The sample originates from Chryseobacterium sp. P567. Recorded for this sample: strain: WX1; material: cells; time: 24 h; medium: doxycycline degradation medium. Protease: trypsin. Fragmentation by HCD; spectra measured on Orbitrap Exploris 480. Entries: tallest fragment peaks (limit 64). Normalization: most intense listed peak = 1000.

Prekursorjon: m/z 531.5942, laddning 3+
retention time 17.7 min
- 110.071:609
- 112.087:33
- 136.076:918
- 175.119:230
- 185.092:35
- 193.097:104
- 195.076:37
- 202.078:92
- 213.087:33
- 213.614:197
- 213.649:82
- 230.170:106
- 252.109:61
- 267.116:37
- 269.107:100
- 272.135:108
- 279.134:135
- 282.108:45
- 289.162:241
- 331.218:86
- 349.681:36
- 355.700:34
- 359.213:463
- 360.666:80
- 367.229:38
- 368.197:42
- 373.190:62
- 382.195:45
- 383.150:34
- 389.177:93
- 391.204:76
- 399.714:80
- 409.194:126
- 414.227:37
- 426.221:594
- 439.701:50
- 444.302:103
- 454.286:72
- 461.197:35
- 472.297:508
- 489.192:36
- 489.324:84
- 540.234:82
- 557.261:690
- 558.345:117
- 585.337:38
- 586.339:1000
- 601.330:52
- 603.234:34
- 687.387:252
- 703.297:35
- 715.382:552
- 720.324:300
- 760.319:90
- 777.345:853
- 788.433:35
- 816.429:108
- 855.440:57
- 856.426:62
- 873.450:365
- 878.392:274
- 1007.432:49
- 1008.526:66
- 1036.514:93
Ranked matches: {"[+229.1629]-ELNETGYMHNR": "99%"}
Modifications: a TMT 6/10/11-plex tag on the N-terminus
Chemical formula: C64[13C]4H106N19[15N]O22S
Monoisotopic mass: 1591.7616 Da
Precursor mass error: -0.5 ppm
Intensity explained: 90%
Cleavages seen: 10 of 10
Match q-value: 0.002
From protein: Deoxyribodipyrimidine photo-lyase (EU348_21770, A0A411DTI7)
Stretches of unproven order: none
Explained peaks: 586.339 b(3) | 136.076 imm Y | 777.345 y(6) | 557.261 y(4) | 110.071 imm H | 426.221 y(3) | 715.382 b(4) | 472.297 b(2) | 359.213 b(1) | 873.450 b(6) | 720.324 y(5) | 878.392 y(7) | 687.387 a(4) | 289.162 y(2) | 175.119 y(1) | 213.614 y(3)^2+ | 279.134 y(4)^2+ | 409.194 y(3)-NH3 | 558.345 a(3) | 816.429 b(5) | 272.135 y(2)-NH3 | 230.170 whole tag | 444.302 a(2) | 269.107 MH internal | 1036.514 b(7) | 389.177 y(6)^2+ | 760.319 y(6)-NH3 | 331.218 a(1) | 540.234 y(4)-NH3 | 360.666 y(5)^2+ | 454.286 b(2)-H2O | 1008.526 a(7) | 856.426 b(6)-NH3 | 252.109 HN internal | 855.440 b(6)-H2O | 439.701 y(7)^2+ | 1007.432 y(8) | 489.192 GYMH internal | 788.433 a(5) | 703.297 y(5)-NH3 | 383.150 MHN internal | 112.087 imm R-NH3